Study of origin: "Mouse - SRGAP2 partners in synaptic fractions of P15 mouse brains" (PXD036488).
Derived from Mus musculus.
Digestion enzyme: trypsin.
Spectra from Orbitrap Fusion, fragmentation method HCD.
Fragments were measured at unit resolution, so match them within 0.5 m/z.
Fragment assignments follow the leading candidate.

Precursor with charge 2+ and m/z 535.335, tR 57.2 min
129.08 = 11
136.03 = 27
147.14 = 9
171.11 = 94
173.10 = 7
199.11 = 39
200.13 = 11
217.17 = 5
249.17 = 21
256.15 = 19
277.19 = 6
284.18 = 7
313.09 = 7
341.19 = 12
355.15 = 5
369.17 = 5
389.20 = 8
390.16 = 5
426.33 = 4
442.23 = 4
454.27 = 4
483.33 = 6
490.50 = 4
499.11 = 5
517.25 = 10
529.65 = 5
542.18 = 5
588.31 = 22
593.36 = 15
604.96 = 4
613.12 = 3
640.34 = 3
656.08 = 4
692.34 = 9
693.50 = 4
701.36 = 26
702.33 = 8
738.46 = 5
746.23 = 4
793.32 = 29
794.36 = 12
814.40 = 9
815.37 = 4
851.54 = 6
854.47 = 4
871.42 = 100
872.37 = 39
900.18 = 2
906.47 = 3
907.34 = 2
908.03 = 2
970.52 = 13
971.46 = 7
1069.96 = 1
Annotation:
147.14  y1
389.20  y3
517.25  y4
588.31  y5
701.36  y6
814.40  y7
871.42  y8
970.52  y9
199.11  b2
256.15  b3
369.17  b4
129.08  y1-H2O
854.47  y8-NH3
906.47  b9-NH3
171.11  a2
341.19  a4
454.27  a5
702.33  y6 isotope
815.37  y7 isotope
872.37  y8 isotope
907.34  b9-NH3 isotope
971.46  y9 isotope
First choice: VVGLLAQLEK [near certain]
Formula: C49H88N12O14
Explained intensity: 66%
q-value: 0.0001
Protein: Cytosolic carboxypeptidase 1 (Agtpbp1, Q641K1)